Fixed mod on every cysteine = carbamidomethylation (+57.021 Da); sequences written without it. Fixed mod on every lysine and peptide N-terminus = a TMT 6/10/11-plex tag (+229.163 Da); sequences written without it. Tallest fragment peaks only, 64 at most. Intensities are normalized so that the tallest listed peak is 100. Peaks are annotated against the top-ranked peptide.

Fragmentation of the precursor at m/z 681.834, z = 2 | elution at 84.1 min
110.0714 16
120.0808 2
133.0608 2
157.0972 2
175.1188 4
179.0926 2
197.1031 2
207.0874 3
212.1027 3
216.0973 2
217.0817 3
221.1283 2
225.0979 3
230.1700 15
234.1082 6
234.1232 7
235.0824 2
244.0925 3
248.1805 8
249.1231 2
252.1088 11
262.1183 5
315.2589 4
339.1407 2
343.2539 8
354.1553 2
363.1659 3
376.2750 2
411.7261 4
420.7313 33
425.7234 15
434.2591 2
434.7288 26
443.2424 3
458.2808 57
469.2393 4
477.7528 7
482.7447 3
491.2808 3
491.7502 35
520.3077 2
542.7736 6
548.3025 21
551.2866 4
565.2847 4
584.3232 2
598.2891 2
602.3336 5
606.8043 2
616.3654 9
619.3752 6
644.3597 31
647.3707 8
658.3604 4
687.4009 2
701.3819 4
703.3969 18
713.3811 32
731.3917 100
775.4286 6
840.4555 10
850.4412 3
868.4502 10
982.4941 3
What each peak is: 133.0608 = y(1) +N; 234.1082 = y(2) +T; 343.2539 = b(1) +L; 458.2808 = b(2) +D; 644.3597 = b(3) +W; 731.3917 = b(4) +S; 868.4502 = b(5) +H; 434.7288 = b(5)(2+); 982.4941 = b(6) +N; 491.7502 = b(6)(2+); 565.2847 = b(7)(2+) +F; 216.0973 = y(2)-H2O; 217.0817 = y(2)-NH3; 363.1659 = y(3)-H2O; 713.3811 = b(4)-H2O; 850.4412 = b(5)-H2O; 425.7234 = b(5)-H2O(2+); 482.7447 = b(6)-H2O(2+); 606.8043 = b(8)-H2O(2+); 315.2589 = a(1); 616.3654 = a(3); 703.3969 = a(4); 840.4555 = a(5); 197.1031 = int. SH-CO; 207.0874 = int. SH-H2O; 221.1283 = int. FT-CO; 225.0979 = int. SH; 234.1232 = int. NF-CO; 249.1231 = int. FT; 252.1088 = int. HN; 262.1183 = int. NF; 339.1407 = int. SHN; 110.0714 = immonium H; 120.0808 = immonium F; 230.1700 = whole tag
Candidate: LDWSHNFTN (99%)
Modifications: only the fixed ones
Formula: C59[13C]4H88N15[15N]O18
Matched intensity: 74%
Backbone bonds with an ion: 8 of 8
Measured neutral mass: 1361.653 Da
Residues the ladder does not order: none

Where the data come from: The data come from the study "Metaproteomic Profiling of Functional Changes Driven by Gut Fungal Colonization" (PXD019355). The sample originates from Mus musculus. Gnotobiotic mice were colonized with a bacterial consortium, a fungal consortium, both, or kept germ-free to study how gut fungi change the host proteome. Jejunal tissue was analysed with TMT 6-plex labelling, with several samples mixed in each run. Conditions of this sample: material: jejunal tissue. Cleavage enzyme: trypsin. Peptides were fragmented with HCD and the spectra were recorded on Orbitrap Fusion Lumos.